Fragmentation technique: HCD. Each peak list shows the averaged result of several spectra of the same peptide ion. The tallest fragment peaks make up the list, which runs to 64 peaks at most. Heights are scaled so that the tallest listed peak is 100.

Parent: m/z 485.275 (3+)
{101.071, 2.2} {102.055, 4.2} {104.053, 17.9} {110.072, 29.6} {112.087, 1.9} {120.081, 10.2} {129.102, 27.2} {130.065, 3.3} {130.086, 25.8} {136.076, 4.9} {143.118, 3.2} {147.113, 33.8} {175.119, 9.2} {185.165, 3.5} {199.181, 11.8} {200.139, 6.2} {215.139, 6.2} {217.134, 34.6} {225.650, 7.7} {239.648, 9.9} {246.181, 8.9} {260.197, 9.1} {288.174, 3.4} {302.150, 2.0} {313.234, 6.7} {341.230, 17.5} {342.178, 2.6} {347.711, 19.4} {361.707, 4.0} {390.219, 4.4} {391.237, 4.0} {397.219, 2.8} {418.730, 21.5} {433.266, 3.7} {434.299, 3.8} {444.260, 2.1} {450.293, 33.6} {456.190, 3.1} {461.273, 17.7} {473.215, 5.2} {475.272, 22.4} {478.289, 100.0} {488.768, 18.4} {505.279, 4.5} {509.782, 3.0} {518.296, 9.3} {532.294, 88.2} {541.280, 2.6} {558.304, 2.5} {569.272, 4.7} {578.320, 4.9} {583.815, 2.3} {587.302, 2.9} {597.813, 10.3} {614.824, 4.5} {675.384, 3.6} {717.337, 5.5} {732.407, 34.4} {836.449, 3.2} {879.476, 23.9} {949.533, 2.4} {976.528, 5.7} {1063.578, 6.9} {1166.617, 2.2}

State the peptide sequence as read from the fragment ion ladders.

Precursor record: m/z 485.275 | charge 3+ | neutral mass 1452.803 Da.

The y ladder begins at 19.018 (water plus a proton) and is read from the C-terminus:
y1 147.113: +128.095 = K
y2 260.197: +113.084 = L/I
y3 391.237: +131.040 = M
y4 505.279: +114.042 = N
y6 675.384: +170.105 = tentatively A + V, or G + L/I, order unknown
y7 732.407: +57.023 = G
y8 879.476: +147.069 = F
y9 976.528: +97.052 = P
MH+ exceeds the last y ion by 477.28, corresponding to a stretch of undetermined residues

b fragments, read from the N-terminus, starting with one proton (1.007):
b? 341.230: +340.223 = a stretch of undetermined residues
b? 478.289: +137.059 = H
b? 836.449: +358.160 = a stretch of undetermined residues
b? 949.533: +113.084 = L/I
b? 1063.578: +114.045 = N
From the final b ion to the whole peptide (MH+ minus water): 372.22 = a stretch of undetermined residues

b 836.449 plus y 675.384 differs from the neutral mass plus two protons by 57.02 = G

From these steps alone: (340.223 Da)HPFGGLNMLK. Mass does not tell L from I, so L stands for either.

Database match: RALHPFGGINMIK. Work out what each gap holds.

340.223: RAL, 340.222 by calculation
The peptide's calculated mass is 1452.802 Da.

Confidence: very high, 99%
Peak identities: immonium M (104.053), immonium H (110.072), immonium R-17 (112.087), immonium F (120.081), y1-18 (129.102), y1-17 (130.086), y1 (147.113), b4^2 (239.648), y2 (260.197), b5^2 (288.174), internal-PFG (302.150), a3 (313.234), b3 (341.230), internal-GGIN (342.178), b6^2 (361.707), b7^2 (390.219), y3 (391.237), b8^2 (418.730), a4 (450.293), b9^2 (475.272), b4 (478.289), y9^2 (488.768), y4 (505.279), b10^2 (532.294), b11^2 (597.813), y6 (675.384), y7 (732.407), b8 (836.449), y8 (879.476), b9 (949.533), y9 (976.528), b10 (1063.578)